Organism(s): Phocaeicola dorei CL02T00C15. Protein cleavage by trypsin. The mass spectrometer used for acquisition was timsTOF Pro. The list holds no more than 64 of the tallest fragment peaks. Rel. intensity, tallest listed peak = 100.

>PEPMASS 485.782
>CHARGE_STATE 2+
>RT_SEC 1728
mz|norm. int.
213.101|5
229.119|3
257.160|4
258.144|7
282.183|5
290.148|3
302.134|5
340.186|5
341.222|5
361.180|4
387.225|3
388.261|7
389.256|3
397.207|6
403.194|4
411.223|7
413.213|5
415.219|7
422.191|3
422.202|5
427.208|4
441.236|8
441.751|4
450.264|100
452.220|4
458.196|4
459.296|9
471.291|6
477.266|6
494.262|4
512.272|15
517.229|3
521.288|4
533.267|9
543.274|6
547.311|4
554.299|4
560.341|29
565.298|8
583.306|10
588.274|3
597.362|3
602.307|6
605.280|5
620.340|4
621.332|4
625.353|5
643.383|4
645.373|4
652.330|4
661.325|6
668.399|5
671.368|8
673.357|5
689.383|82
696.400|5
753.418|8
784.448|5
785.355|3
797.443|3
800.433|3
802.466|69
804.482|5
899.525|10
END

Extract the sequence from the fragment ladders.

Precursor record: m/z 485.782 | charge 2+ | neutral mass 969.549 Da.

We read the y series from the C-terminus, starting from water plus a proton (19.018):
y? 388.261: +369.243 = a gap that this step does not resolve
y? 459.296: +71.035 = A
y? 560.341: +101.045 = T
y? 689.383: +129.042 = E
y? 802.466: +113.083 = L/I
y? 899.525: +97.059 = P
Last y ion to whole peptide (MH+): 71.03 = A

b ladder, starting at 1.007 for a proton, read from the N-terminus:
b? 282.183: +281.176 = a gap that this step does not resolve
b? 411.223: +129.040 = E
b? 512.272: +101.049 = T
b? 583.306: +71.034 = A
b? 696.400: +113.094 = L/I
From the last b ion to the whole peptide (MH+, less water): 256.15 = maybe K + Q; order not shown

Sequence with mass gaps: APLETAL[256.15 Da]. Leu and Ile weigh the same, so both are written L.

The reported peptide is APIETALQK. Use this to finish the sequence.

Gap 256.15 -> QK (256.154)
Whole peptide: calculated 969.549 Da, measured 969.549.

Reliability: firm, 99%
Identified fragments: 257.160 is y2-H2O | 258.144 is y2-NH3 | 282.183 is b3 | 302.134 is internal-ETA | 340.186 is internal-PIE | 388.261 is y3 | 411.223 is b4 | 415.219 is internal-IETA | 441.236 is internal-PIET | 441.751 is y8-NH3²⁺ | 450.264 is y8²⁺ | 459.296 is y4 | 477.266 is p-NH3²⁺ | 494.262 is b5-H2O | 512.272 is b5 | 560.341 is y5 | 565.298 is b6-H2O | 583.306 is b6 | 625.353 is internal-PIETAL | 668.399 is a7 | 671.368 is y6-H2O | 689.383 is y6 | 696.400 is b7 | 784.448 is y7-H2O | 802.466 is y7 | 899.525 is y8